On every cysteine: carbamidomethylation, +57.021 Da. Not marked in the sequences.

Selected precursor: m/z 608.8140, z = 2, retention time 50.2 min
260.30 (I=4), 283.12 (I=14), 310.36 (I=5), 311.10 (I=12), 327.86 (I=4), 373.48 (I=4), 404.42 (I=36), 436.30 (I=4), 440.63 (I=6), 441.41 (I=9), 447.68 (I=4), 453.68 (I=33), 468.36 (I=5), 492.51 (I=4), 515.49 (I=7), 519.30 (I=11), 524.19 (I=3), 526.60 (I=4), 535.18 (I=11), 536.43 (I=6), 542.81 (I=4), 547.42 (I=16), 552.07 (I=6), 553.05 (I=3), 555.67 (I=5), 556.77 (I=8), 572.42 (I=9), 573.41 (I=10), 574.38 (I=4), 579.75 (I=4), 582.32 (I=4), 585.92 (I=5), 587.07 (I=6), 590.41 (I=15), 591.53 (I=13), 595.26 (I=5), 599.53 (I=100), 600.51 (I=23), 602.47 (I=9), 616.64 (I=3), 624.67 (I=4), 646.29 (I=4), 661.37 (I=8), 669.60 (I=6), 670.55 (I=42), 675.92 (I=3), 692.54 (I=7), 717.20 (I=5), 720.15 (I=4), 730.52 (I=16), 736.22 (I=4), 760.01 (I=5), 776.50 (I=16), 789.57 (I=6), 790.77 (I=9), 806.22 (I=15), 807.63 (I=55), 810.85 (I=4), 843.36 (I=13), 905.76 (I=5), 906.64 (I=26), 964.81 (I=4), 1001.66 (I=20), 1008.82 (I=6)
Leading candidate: FYVHNDIFR(+6) - very high
Theoretical neutral mass: 1215.6132 Da; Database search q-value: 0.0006; Source protein: Ras GTPase-activating protein-binding protein 1 (G3bp1, P97855); Position in protein: 124-132; Protein's organism: Mus musculus; Measured neutral mass: 1215.613 Da
Labelled peaks: y3 441.41, y5 670.55, y6 807.63, y6++ 404.42, y7 906.64, y7++ 453.68, b4 547.42, b5 661.37, b6 776.50, y2-H2O 310.36, y6-H2O 789.57, precursor-H2O++ 599.53

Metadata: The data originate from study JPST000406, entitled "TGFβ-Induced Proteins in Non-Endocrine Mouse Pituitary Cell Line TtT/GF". Sample origin: Mus musculus. Recorded for this sample: strain: TtT/GF; material: cultured cells; silac mix: vehicle (light) and SB431542 TGFβ receptor I inhibitor (heavy); fraction: fraction 23. The peptides result from digestion with trypsin. These spectra were measured on LTQ Orbitrap. Fragment m/z values are accurate only to about 0.5.